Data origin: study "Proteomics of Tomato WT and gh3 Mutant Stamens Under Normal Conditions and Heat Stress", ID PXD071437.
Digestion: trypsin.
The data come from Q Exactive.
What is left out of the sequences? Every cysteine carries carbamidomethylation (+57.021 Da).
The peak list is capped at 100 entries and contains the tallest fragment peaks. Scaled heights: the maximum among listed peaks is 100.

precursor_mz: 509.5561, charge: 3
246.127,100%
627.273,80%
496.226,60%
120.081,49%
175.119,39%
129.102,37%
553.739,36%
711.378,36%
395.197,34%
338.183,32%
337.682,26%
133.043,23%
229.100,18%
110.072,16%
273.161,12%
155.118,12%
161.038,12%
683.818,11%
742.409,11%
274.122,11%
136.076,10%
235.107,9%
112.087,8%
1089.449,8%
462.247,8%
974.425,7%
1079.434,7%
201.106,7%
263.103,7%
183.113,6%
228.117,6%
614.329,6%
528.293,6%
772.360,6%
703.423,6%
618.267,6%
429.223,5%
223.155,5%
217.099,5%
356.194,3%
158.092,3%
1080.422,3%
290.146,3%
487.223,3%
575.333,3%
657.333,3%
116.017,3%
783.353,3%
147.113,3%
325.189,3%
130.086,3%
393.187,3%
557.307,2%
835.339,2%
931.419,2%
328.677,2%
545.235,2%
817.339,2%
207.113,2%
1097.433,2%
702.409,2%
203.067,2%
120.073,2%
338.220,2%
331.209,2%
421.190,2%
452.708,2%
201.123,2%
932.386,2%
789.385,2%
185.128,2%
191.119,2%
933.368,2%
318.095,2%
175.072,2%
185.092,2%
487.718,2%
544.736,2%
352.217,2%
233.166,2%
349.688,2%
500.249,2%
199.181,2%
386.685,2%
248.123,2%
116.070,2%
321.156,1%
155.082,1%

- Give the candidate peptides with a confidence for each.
  CLFDSDDEVRDR (prob. 0.99)

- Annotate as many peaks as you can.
  175.12 [y1+] | 290.15 [y2+] | 273.16 [y4++] | 337.68 [y5++] | 789.39 [y6+] | 395.20 [y6++] | 452.71 [y7++] | 496.23 [y8++] | 553.74 [y9++] | 627.27 [y10++] | 683.82 [y11++] | 274.12 [b2+] | 421.19 [b3+] | 158.09 [y1-NH3+] | 429.22 [y3-NH3+] | 528.29 [y4-NH3+] | 657.33 [y5-NH3+] | 328.68 [y5-H2O++] | 772.36 [y6-NH3+] | 386.69 [y6-NH3++] | 974.43 [y8-NH3+] | 487.22 [y8-H2O++] | 1089.45 [y9-NH3+] | 544.74 [y9-H2O++] | 618.27 [y10-H2O++] | 133.04 [a1+] | 246.13 [a2+] | 175.07 [int DS-CO] | 203.07 [int DS] | 235.11 [int FD-CO] | 263.10 [int FD] | 318.10 [int DSD] | 500.25 [int DEVR] | 112.09 [imm(R-NH3)] | 120.08 [imm(F)]
Likely also present: KLPVQHIPGPEGVR/3 at m/z 509.63, with 331.21 [y3+] | 557.31 [y5+] | 614.33 [y6+] | 703.42 [b6+] | 711.38 [y7+]